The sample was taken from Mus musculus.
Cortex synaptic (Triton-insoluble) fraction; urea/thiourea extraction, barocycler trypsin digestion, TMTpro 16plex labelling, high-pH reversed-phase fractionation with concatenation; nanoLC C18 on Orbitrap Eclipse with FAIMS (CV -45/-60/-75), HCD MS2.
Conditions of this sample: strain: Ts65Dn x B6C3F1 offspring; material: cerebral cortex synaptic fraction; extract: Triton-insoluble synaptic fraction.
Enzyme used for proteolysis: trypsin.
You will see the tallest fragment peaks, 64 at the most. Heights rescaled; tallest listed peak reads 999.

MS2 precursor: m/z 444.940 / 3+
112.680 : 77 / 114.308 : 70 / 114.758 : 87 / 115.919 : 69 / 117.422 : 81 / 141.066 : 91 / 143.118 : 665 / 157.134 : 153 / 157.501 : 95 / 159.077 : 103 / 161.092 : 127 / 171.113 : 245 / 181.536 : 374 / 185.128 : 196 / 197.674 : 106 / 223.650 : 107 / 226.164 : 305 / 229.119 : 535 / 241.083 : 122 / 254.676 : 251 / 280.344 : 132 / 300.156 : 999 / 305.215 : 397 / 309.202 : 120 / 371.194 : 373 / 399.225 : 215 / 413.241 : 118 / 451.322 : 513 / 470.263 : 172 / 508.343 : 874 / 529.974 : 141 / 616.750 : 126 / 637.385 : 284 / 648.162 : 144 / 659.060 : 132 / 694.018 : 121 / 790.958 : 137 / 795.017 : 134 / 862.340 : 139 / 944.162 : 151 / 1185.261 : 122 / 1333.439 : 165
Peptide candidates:
* AVLDALLEGK(tmtpro) - 99%
Modified residues: a TMTpro tag on K10; Formula: C54[13C]7H106N12[15N]2O18; Cleavages seen: 6 of 9; Precursor neutral mass: 1331.798 Da
Matched peaks:
143.12 a2
171.11 b2
226.16 y1^2
254.68 y2^2
300.16 internal LDA
305.22 tag ion
399.23 b4
413.24 internal LDAL
451.32 y1
470.26 b5
508.34 y2
637.39 y3